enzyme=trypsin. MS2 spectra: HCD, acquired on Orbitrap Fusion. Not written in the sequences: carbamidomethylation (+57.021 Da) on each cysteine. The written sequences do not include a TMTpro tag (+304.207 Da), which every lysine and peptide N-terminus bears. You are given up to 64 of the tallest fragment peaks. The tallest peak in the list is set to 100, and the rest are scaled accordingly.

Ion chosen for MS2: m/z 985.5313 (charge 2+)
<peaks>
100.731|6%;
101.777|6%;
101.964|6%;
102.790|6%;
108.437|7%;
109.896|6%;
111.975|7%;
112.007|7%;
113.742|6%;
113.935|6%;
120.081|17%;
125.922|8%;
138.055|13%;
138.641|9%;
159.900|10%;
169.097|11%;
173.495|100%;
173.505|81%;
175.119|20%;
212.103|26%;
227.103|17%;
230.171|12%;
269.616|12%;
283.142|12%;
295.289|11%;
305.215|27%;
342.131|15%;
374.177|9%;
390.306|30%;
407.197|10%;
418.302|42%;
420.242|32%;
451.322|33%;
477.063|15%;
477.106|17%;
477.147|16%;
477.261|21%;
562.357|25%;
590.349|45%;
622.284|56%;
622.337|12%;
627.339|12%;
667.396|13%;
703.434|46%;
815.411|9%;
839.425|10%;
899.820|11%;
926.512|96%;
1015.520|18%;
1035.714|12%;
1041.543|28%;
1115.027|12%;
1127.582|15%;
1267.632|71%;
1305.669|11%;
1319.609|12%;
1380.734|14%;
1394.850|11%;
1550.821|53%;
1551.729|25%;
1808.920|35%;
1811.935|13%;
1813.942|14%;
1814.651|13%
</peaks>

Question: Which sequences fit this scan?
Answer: DGLLPEDTFIVGYAR
Match confidence: near certain, 99%

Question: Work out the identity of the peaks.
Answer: 926.512 y8, 1267.632 y11, 1550.821 y14, 703.434 b4, 590.349 b3, 420.242 b1, 1041.543 y9, 305.215 intact tag, 562.357 a3, 477.261 b2, 175.119 y1, 120.081 F immonium, 342.131 int PED, 1127.582 b8-H2O, 1380.734 y12

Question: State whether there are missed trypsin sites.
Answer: Missed cleavages: none.